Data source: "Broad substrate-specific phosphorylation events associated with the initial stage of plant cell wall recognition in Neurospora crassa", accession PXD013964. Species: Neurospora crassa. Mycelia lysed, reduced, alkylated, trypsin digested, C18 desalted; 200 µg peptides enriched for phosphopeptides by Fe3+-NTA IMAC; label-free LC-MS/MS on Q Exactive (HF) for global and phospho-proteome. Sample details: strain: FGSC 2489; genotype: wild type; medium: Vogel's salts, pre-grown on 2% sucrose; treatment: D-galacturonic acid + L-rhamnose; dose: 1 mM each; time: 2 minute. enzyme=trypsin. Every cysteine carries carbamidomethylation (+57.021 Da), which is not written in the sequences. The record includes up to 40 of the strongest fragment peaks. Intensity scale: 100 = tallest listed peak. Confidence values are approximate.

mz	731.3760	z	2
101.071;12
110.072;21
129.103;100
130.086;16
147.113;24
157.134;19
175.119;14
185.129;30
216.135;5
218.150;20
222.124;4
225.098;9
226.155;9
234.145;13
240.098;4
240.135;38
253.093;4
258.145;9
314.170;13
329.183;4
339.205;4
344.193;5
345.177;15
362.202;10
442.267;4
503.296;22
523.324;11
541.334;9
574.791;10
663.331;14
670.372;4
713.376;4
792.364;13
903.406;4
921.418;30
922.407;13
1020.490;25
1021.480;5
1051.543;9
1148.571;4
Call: LAEKVEEATEQSK (confidence 99%)
Mods: none | Molecular formula: C61H104N16O25 | Theoretical neutral mass: 1460.7359 Da | Mass error: +1.1 ppm | Share of listed intensity explained: 75% | Backbone bonds with an ion: 9 of 12 | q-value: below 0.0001 | Order not shown by the fragments: L1-A2, A8-E10
Ions assigned: y1 = 147.113; y2 = 234.145; y3 = 362.202; y6 = 663.331; y7 = 792.364; y8 = 921.418; y9 = 1020.490; y10 = 1148.571; y10(2+) = 574.791; b2 = 185.129; b3 = 314.170; b4 = 442.267; b5 = 541.334; b6 = 670.372; y1-18 = 129.103; y1-17 = 130.086; y2-18 = 216.135; y3-18 = 344.193; y3-17 = 345.177; y8-18 = 903.406; b5-18 = 523.324; a2 = 157.134; internal EK-18 = 240.135; internal EK = 258.145; internal AEK = 329.183; Q immonium = 101.071